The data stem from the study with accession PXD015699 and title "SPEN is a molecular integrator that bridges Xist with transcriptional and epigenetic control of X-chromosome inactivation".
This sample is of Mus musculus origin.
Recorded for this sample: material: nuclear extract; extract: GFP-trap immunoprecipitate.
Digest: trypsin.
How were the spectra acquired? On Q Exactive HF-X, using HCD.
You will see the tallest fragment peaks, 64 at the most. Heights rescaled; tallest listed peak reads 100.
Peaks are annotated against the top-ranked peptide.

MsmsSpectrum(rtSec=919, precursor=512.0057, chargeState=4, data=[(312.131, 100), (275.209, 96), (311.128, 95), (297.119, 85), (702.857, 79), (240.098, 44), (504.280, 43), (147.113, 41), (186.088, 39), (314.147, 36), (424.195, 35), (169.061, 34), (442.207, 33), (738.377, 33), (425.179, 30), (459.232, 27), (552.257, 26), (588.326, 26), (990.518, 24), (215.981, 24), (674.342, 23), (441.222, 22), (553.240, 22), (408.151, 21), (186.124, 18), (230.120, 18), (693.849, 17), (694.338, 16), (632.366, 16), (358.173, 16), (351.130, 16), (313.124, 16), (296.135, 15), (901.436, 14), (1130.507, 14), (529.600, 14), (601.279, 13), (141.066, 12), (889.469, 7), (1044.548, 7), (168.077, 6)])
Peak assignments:
147.113	y1 +K
275.209	y2 +K
504.280	y5 +GGD
632.366	y6 +K
889.469	y8 +EQ
990.518	y9 +T
588.326	y11++ +GK
674.342	y13++ +GD
702.857	y14++ +G
738.377	y15++ +A
186.088	b2 +QG
314.147	b3 +Q
442.207	b4 +Q
693.849	y14-H2O++
694.338	y14-NH3++
168.077	b2-H2O
169.061	b2-NH3
296.135	b3-H2O
297.119	b3-NH3
424.195	b4-H2O
425.179	b4-NH3
552.257	b5-H2O
553.240	b5-NH3
186.124	int. GK
358.173	int. GDGK
Candidates: {"QGQQQAGGDGKTEQKGGDKK": 0.99}
Molecular formula: C81H137N29O33; Calculated mass: 2043.9934 Da; Precursor mass error: +0.2 ppm; Backbone bonds with an ion: 13 of 19; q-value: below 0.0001; Protein match: Heterogeneous nuclear ribonucleoprotein U (Hnrnpu, Q8VEK3); Protein's organism: Mus musculus; Precursor neutral mass: 2043.994 Da